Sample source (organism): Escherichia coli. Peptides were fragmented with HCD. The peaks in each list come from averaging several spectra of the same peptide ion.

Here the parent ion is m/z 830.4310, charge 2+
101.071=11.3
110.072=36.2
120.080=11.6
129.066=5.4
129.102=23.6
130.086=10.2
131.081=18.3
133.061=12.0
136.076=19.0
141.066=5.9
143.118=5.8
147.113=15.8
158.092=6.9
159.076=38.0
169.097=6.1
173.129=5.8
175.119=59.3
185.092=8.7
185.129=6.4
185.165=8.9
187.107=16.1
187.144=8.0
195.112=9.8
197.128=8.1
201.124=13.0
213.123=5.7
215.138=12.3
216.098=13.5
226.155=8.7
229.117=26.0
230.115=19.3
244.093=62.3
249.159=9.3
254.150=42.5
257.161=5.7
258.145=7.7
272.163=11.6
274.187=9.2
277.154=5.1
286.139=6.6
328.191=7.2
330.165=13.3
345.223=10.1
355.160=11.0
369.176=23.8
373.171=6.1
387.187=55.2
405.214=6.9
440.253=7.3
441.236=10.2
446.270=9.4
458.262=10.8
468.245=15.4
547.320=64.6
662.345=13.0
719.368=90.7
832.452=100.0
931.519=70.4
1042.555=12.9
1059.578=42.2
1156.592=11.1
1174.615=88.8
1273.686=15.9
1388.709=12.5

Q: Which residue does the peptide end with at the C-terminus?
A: Arginine, R.

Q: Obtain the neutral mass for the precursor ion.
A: Neutral mass: 1658.847 Da; formula: (m/z − 1.00728) × 2.

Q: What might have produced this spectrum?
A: GTLDVN[+0.9840]QVIGDTTAVR
Certainty: very high, 99%
Runners-up: nothing close

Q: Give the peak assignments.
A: 101.071: immonium Q | 131.081: a2 | 141.066: b2-H2O | 158.092: y1-NH3 | 159.076: b2 | 175.119: y1 | 187.144: internal TL-CO | 197.128: internal TL-H2O | 201.124: internal LD-CO | 215.138: internal TL | 216.098: internal N[+0.9840]Q-CO | 229.117: internal LD | 244.093: internal N[+0.9840]Q | 254.150: b3-H2O | 257.161: y2-NH3 | 272.163: b3 | 274.187: y2 | 286.139: internal IGD | 328.191: internal LDV | 330.165: internal TLD | 345.223: y3 | 369.176: b4-H2O | 387.187: b4 | 446.270: y4 | 468.245: b5-H2O | 547.320: y5 | 662.345: y6 | 719.368: y7 | 832.452: y8 | 931.519: y9 | 1042.555: y10-NH3 | 1059.578: y10 | 1156.592: y11-H2O | 1174.615: y11 | 1388.709: y13